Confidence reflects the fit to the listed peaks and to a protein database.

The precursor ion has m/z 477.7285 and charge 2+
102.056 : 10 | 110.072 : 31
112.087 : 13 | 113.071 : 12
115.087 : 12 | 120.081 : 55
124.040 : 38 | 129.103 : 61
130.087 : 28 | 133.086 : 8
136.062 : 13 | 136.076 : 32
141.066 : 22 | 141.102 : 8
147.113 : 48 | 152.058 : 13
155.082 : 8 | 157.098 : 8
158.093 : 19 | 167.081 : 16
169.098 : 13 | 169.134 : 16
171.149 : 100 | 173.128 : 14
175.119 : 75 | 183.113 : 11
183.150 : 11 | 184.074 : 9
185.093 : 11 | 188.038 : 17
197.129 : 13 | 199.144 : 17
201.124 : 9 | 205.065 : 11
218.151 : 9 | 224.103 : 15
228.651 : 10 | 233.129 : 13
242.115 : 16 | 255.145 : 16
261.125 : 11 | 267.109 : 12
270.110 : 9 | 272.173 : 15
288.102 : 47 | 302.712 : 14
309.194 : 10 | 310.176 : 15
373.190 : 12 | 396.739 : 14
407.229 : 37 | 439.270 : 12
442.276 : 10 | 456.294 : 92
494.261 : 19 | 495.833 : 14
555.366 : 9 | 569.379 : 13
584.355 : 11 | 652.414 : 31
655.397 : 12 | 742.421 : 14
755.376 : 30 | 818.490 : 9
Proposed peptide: GM(+15.99)T(+79.97)IPALR (prob. 99%)
Modifications: oxidation on M2 and phosphorylation on T3
Cleavages seen: 4 of 7
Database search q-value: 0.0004
Taxon: Neurospora crassa
Identified fragments: 456.29 y4; 175.12 y1; 288.10 b3-H3PO4; 652.41 y6-H3PO4; 141.07 b2-CH4SO; 158.09 y1-NH3; 112.09 Imm-R-NH3; 569.38 y5; 439.27 y4-NH3; 205.07 b2; 228.65 y4++

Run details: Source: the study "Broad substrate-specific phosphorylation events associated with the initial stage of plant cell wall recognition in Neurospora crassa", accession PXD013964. Material from Neurospora crassa was analysed. Conditions of this sample: strain: FGSC 2489; genotype: wild type; medium: Vogel's salts, pre-grown on 2% sucrose; treatment: glucomannodextrins; dose: 2 mM; time: 2 minute; extract: IMAC phosphopeptide enrichment. The proteins had been digested by trypsin. Mass spectrometer used: Q Exactive.